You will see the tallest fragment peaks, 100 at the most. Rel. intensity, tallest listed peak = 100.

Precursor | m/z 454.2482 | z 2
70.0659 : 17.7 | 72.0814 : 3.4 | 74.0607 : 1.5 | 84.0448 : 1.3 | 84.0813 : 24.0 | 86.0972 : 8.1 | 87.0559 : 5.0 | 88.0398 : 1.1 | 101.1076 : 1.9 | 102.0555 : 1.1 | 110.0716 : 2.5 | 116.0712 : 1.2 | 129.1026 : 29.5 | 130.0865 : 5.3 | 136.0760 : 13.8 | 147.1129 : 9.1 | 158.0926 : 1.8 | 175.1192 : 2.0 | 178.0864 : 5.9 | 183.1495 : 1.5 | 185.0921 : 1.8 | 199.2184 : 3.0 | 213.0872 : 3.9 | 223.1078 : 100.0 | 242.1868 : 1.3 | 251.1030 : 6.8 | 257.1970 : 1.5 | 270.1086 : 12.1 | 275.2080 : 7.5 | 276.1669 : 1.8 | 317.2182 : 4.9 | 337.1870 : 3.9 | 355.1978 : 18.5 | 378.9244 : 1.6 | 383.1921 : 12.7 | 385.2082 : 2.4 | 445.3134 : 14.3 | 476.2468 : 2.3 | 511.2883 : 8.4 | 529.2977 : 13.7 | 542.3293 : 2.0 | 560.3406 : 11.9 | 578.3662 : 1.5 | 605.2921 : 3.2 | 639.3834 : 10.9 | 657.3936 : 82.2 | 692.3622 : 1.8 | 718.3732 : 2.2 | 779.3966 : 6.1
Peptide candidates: no reliable match

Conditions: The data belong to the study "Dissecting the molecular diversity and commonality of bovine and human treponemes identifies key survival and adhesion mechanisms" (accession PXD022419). The sample: organism: Treponema phagedenis; material: cell pellet. Proteolysis: trypsin. The measurements were made on Q Exactive.